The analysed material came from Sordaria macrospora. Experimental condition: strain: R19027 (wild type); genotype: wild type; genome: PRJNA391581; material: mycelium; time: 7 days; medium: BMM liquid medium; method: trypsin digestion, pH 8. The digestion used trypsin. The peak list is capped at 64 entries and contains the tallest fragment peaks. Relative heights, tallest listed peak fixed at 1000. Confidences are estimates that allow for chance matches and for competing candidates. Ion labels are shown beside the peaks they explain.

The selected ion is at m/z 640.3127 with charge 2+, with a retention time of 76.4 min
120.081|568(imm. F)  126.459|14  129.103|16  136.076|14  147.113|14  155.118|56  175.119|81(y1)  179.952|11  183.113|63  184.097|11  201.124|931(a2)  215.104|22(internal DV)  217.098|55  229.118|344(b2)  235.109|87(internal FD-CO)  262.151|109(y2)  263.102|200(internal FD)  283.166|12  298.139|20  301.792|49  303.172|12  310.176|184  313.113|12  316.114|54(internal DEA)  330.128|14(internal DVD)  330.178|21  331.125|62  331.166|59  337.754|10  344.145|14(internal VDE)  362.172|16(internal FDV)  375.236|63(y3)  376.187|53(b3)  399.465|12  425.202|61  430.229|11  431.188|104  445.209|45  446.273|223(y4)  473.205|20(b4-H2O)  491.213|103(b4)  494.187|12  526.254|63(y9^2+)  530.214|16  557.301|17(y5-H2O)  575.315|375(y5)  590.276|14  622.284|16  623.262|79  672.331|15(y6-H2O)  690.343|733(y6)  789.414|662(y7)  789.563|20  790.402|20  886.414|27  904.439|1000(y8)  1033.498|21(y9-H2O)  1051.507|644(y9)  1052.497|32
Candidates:
1. N[+0.9840]LFDVDEAISR: 98%
Mods: deamidation on N1 | Elemental formula: C55H86N14O21 | Taxon: Sordaria macrospora | Measured neutral mass: 1278.611 Da | Stretches of unproven order: N1-L2